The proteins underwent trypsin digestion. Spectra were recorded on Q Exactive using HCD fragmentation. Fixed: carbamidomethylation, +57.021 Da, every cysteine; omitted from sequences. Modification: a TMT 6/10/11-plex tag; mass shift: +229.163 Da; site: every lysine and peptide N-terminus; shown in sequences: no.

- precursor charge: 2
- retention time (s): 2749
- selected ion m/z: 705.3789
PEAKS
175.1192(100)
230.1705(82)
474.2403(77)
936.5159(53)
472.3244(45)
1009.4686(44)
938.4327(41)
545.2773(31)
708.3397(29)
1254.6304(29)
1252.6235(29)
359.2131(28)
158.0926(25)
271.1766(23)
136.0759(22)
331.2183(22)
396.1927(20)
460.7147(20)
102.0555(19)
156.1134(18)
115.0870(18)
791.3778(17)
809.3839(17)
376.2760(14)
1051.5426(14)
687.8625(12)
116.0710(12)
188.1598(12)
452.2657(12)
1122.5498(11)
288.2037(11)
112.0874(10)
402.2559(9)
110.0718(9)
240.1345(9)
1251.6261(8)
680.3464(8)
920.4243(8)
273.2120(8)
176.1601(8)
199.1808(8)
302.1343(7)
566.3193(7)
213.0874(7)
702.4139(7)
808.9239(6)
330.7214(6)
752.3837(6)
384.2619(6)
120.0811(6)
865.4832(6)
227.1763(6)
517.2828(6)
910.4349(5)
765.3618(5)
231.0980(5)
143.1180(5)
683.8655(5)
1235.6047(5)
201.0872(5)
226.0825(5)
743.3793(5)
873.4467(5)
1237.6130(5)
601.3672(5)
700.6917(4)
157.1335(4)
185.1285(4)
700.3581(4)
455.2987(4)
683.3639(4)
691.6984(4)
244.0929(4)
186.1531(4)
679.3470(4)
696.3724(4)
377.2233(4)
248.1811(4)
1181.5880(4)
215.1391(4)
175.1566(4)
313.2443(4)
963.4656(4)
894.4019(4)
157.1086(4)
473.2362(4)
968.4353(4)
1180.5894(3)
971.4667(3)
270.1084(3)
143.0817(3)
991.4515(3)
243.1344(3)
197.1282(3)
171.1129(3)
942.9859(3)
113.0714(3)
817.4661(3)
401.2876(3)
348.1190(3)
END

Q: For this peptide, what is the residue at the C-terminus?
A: Residue: arginine (R).

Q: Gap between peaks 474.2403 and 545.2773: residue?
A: The gap amounts to 71.0370; the matching residue is alanine (A) at residue mass 71.0371.

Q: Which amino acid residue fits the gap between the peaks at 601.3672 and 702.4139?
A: Here the gap is 101.0467, a match for threonine (T) with its residue mass of 101.0477.

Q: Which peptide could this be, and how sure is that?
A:
- EDAYTEALLR, 99%

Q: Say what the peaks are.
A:
175.1192,y1
230.1705,intact tag
474.2403,b2
936.5159,y8
472.3244,y4
1009.4686,b7
938.4327,b6
545.2773,b3
708.3397,b4
359.2131,b1
158.0926,y1-NH3
271.1766,y2-NH3
136.0759,imm Y
331.2183,a1
102.0555,imm E
791.3778,b5-H2O
809.3839,b5
1051.5426,y9
1122.5498,b8
288.2037,y2
112.0874,imm R-NH3
680.3464,a4
920.4243,b6-H2O
199.1808,int. LL-CO
302.1343,int. TEA
213.0874,int. TE-H2O
702.4139,y6
384.2619,y3-NH3
865.4832,y7
227.1763,int. LL
517.2828,a3
910.4349,a6
231.0980,int. TE
201.0872,int. EA
601.3672,y5
157.1335,int. AL-CO
185.1285,int. AL
455.2987,y4-NH3
696.3724,precursor-H2O 2+
157.1086,y1-H2O
991.4515,b7-H2O
401.2876,y3

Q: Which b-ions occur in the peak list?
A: b1, b2, b3, b4, b5, b6, b7 and b8.

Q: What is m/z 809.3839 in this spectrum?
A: At m/z 809.3839 the ion is b5, which denotes the first 5 residues (EDAYT), charge 1+.

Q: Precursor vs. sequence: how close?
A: By calculation the m/z is 705.3773, which means an error of +2.2 ppm.

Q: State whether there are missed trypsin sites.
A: Missed sites: 0.